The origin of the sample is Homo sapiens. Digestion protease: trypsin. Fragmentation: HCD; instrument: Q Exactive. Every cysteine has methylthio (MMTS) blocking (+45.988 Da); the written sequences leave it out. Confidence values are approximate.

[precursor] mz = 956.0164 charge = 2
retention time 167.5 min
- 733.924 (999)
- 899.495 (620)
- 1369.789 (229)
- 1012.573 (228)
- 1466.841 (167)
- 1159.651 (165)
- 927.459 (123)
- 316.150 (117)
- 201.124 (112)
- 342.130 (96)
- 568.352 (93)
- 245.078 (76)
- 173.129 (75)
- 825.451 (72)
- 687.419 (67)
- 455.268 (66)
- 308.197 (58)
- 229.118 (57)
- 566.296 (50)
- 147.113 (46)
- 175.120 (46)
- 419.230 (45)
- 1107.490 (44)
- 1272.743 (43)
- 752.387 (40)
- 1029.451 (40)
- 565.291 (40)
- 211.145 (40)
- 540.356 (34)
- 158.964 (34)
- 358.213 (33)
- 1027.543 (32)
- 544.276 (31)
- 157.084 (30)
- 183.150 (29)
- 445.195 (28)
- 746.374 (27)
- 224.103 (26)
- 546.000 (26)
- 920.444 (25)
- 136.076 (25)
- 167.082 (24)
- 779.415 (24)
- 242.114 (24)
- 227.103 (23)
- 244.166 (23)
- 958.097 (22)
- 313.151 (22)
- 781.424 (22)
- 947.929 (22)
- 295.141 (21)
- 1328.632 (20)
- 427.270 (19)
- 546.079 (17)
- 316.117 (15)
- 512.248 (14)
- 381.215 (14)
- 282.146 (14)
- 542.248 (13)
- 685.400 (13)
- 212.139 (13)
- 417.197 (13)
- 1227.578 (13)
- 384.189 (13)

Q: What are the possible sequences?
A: SLDEPPLFIPDNIATIR 99%

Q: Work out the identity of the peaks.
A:
mz,ion
173.129,a2
175.120,y1
183.150,int(PL-CO)
201.124,b2
211.145,int(PL)
227.103,int(EP)
229.118,int(LD)
245.078,int(DE)
308.197,int(PPL)
316.150,b3
342.130,int(DEP)
358.213,int(PLF)
417.197,a4
445.195,b4
455.268,int(PPLF)
542.248,b5
568.352,int(PPLFI)
685.400,y12++
687.419,y6
733.924,y13++
752.387,b7
899.495,y8
1012.573,y9
1159.651,y10
1272.743,y11
1369.789,y12
1466.841,y13

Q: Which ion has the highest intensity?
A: The identity of the m/z 733.924 peak is y13++: the last 13 residues (PPLFIPDNIATIR), charge 2+.

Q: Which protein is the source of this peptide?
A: PHD finger protein 3 (PHF3, Q92576), residues 682 to 698.

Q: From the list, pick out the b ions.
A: b2, b3, b4, b5 and b7.